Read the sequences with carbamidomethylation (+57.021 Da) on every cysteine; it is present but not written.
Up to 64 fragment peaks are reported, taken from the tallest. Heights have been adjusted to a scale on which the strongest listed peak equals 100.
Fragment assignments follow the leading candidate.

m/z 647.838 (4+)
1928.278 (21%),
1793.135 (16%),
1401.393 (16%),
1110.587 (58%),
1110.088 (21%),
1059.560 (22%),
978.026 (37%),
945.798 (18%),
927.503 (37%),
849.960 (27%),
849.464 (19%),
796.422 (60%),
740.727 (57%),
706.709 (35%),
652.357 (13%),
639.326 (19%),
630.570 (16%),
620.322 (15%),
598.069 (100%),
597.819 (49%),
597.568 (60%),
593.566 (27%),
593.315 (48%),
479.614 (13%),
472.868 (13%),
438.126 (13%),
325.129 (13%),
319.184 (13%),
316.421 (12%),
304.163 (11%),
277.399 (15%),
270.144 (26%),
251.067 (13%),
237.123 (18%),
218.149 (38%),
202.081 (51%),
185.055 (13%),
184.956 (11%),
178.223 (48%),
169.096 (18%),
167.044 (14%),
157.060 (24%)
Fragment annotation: 218.149 (y2) | 620.322 (y6) | 597.819 (y11^2+) | 849.464 (y15^2+) | 927.503 (y17^2+) | 978.026 (y18^2+) | 652.357 (y18^3+) | 1059.560 (y19^2+) | 706.709 (y19^3+) | 1110.088 (y20^2+) | 796.422 (y22^3+) | 597.568 (y22^4+) | 202.081 (b2) | 185.055 (b2-17) | 270.144 (int(PAT)) | 304.163 (int(GVF)) | 849.960 (y15^2+ isotope)
Putative peptide: SNPATYTGVFDKIRSLFAATTEAK (good, 90%)
Modified residues: none
Molecular formula: C116H182N30O37
Intensity explained: 46%
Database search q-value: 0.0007
Protein's organism: Mycolicibacterium smegmatis
Precursor neutral mass: 2587.323 Da
Residues the ladder does not order: S1-N2, P3-A4, G8-V9, F10-I13, R14-A18, A19-E22, A23-K24

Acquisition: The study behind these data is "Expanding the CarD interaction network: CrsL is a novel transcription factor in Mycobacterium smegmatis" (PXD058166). Sample origin: Mycolicibacterium smegmatis. Sample details: material: cells; genotype: wild type (untagged); time: exponential phase (6 h); medium: Middlebrook 7H9 with 0.2% glycerol and 0.05% Tween 80; extract: anti-FLAG immunoprecipitation eluate. Proteins were cut into peptides with trypsin. The instrument was Orbitrap Fusion Lumos, and the fragmentation method was HCD.